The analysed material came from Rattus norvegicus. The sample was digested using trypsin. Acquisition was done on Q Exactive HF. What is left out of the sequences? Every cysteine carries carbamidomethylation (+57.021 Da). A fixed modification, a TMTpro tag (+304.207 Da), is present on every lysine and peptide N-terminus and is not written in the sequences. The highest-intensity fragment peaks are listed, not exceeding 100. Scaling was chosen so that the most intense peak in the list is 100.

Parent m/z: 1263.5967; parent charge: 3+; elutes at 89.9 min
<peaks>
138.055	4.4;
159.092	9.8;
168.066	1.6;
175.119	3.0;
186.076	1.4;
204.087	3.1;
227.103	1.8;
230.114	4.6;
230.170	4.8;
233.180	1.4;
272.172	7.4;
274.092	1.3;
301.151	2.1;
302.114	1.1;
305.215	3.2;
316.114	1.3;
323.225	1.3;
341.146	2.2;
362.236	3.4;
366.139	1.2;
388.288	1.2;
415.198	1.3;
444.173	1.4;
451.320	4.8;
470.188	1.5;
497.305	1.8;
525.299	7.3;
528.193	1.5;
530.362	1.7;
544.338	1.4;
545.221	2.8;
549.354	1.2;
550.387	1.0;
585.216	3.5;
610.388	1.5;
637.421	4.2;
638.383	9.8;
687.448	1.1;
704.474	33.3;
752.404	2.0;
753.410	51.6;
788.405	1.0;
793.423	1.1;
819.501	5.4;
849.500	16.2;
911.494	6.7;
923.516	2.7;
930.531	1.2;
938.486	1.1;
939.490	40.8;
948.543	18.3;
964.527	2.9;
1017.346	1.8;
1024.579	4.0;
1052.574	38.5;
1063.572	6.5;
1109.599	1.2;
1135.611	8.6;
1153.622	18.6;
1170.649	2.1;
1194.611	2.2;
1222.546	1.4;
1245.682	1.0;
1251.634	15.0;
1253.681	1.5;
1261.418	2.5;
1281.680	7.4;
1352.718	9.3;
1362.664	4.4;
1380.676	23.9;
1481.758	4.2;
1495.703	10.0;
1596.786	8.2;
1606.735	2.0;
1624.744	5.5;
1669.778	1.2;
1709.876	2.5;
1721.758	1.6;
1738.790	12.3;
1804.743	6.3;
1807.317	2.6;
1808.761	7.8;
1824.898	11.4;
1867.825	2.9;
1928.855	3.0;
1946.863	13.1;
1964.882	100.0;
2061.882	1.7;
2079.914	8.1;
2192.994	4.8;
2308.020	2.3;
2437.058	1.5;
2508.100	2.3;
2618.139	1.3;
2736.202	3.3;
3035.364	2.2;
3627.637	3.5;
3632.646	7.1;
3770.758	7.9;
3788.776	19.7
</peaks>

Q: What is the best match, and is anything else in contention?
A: GYLDWITQAEDIDPENEDEGMDEDKPR
Probability: 99%

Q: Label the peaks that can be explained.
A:
m/z 1964.882: y14+
m/z 753.410: b4+
m/z 939.490: b5+
m/z 1052.574: b6+
m/z 704.474: y3+
m/z 1380.676: y9+
m/z 3788.776: p+
m/z 1153.622: b7+
m/z 948.543: y5+
m/z 1251.634: y8+
m/z 1946.863: y14-H2O+
m/z 1738.790: y12+
m/z 1824.898: b13+
m/z 1495.703: y10+
m/z 159.092: imm(W)
m/z 638.383: b3+
m/z 1352.718: b9+
m/z 1135.611: b7-H2O+
m/z 1596.786: b11+
m/z 2079.914: y15+
m/z 272.172: y2+
m/z 1281.680: b8+
m/z 525.299: b2+
m/z 911.494: a5+
m/z 1063.572: y6+
m/z 1624.744: y11+
m/z 819.501: y4+
m/z 2192.994: y16+
m/z 230.114: TQ internal
m/z 1362.664: y9-H2O+
m/z 1481.758: b10+
m/z 1024.579: a6+
m/z 585.216: PENED internal
m/z 362.236: b1+
m/z 305.215: cleaved tag
m/z 175.119: y1+
m/z 1867.825: y13+
m/z 1709.876: b12+
m/z 2508.100: y19+
m/z 2308.020: y17+
m/z 1194.611: y7+
m/z 341.146: PEN internal
m/z 301.151: TQA internal
m/z 1606.735: y11-H2O+
m/z 497.305: a2+
m/z 227.103: PE internal
m/z 530.362: KP internal
m/z 2061.882: y15-H2O+
m/z 1721.758: y12-NH3+
m/z 610.388: a3+
m/z 2437.058: y18+
m/z 1253.681: a8+
m/z 470.188: PENE internal
m/z 444.173: QAED internal
m/z 2618.139: y20-H2O+
m/z 415.198: LDW internal
m/z 316.114: AED internal
m/z 930.531: y5-H2O+
m/z 687.448: y3-NH3+
m/z 302.114: DW internal

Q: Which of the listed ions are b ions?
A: b1, b2, b3, b4, b5, b6, b7, b8, b9, b10, b11, b12 and b13.